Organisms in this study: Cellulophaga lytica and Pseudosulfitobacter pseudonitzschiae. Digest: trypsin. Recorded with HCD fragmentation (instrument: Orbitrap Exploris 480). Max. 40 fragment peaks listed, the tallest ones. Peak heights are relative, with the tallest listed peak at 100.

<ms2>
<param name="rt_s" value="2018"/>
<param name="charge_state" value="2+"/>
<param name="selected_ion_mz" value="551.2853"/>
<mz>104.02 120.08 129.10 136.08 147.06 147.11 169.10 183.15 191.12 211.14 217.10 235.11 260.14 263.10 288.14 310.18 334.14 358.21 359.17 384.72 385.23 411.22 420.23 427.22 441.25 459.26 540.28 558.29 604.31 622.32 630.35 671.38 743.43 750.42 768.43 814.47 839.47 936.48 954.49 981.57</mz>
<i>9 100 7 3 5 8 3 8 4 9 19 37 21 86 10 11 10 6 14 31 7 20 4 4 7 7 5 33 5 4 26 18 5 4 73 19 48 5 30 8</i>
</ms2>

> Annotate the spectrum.
Imm-F	120.08
y1-H2O	129.10
Imm-Y	136.08
y1	147.11
internal AP	169.10
internal PI-CO	183.15
internal PI	211.14
a2	235.11
b2	263.10
y2	310.18
b3	334.14
internal PIF	358.21
y6(2+)	384.72
y3	411.22
y7(2+)	420.23
internal PIFT	459.26
y4-H2O	540.28
y4	558.29
internal PIFTY	622.32
y5	671.38
y6-H2O	750.42
y6	768.43
y7	839.47
y8-H2O	936.48
y8	954.49

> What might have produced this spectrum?
1. FDAPIFTYK | 0.99

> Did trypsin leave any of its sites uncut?
None were missed.

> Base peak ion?
The ion Imm-F gives the peak at m/z 120.08; it corresponds to the immonium ion of phenylalanine.

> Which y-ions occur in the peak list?
y1, y2, y3, y4, y5, y6, y7 and y8.

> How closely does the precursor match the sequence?
The error is +1.6 ppm relative to the theoretical m/z of 551.2844.